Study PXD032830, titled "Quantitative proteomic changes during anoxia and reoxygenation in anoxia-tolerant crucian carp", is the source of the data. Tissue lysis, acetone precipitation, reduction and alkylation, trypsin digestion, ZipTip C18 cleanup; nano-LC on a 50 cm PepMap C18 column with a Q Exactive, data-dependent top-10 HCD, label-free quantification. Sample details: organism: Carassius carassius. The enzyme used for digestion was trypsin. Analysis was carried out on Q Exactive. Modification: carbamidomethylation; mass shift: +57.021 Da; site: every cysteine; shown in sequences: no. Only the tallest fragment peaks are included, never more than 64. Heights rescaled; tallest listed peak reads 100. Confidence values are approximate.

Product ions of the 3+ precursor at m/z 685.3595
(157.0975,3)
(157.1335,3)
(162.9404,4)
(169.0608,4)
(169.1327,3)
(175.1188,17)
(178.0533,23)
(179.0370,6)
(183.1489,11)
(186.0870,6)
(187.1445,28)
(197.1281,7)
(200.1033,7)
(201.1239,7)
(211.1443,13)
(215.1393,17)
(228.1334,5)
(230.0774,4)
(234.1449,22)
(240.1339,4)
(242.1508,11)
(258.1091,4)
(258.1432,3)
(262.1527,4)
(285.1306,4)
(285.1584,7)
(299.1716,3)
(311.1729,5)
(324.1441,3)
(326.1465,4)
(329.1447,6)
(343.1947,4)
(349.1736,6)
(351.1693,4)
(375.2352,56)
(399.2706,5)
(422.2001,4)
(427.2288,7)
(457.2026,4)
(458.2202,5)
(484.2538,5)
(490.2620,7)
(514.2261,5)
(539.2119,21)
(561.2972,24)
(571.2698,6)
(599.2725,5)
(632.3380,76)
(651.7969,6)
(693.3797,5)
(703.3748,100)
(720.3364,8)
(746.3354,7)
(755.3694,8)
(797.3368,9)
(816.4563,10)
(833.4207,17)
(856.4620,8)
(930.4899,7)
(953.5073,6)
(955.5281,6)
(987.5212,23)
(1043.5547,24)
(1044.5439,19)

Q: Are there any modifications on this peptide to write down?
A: No, none.

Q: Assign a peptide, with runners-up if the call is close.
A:
1) AAVGQVNDIAQGNLAAADLSR (0.99)

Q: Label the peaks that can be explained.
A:
| m/z | ion |
|---|---|
| 157.0975 | internal VG |
| 175.1188 | y1 |
| 186.0870 | internal GQ |
| 200.1033 | internal AQ |
| 201.1239 | internal LS |
| 228.1334 | internal QV |
| 230.0774 | internal ND |
| 242.1508 | b3 |
| 258.1091 | internal AAD |
| 262.1527 | y2 |
| 285.1584 | internal VGQ |
| 299.1716 | b4 |
| 329.1447 | internal VND |
| 375.2352 | y3 |
| 427.2288 | b5 |
| 457.2026 | internal QVND |
| 490.2620 | y4 |
| 561.2972 | y5 |
| 632.3380 | y6 |
| 703.3748 | y7 |
| 755.3694 | b8 |
| 816.4563 | y8 |
| 930.4899 | y9 |
| 987.5212 | y10 |